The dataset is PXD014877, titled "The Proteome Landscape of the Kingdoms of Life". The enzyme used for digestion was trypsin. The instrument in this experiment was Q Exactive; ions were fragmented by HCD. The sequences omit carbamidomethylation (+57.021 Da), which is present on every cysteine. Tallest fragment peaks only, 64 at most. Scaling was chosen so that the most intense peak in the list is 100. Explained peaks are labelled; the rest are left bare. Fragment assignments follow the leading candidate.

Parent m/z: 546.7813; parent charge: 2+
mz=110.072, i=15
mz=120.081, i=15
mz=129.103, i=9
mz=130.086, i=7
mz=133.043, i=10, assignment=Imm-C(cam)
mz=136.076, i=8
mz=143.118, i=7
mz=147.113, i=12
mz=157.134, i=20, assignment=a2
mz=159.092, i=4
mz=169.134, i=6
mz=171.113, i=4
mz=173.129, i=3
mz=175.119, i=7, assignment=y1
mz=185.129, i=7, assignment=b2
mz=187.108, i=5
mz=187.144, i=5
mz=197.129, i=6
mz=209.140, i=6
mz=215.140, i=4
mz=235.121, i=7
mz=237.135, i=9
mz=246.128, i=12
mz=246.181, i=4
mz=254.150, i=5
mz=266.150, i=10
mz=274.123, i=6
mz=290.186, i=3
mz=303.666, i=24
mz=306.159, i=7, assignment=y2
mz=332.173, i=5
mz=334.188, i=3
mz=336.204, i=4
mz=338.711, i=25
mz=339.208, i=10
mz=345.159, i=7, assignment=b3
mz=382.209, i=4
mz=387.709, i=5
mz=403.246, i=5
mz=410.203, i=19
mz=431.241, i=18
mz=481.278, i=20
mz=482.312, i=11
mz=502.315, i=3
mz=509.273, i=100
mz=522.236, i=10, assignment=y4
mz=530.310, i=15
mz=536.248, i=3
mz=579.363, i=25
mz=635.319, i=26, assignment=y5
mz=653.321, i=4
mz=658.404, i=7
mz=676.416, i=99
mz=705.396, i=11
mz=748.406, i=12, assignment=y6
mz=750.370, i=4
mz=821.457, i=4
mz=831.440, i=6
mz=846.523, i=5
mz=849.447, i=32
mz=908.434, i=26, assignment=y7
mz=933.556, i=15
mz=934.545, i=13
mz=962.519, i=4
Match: AICILSEMR, 90%
Modifications: only the fixed ones | Elemental formula: C45H81N13O14S2 | Precursor error: +1.2 ppm | Protein match: Amidase domain-containing protein (FAAHL, A0A8V1A316) | Species: Gallus gallus | Neutral mass: 1091.548 Da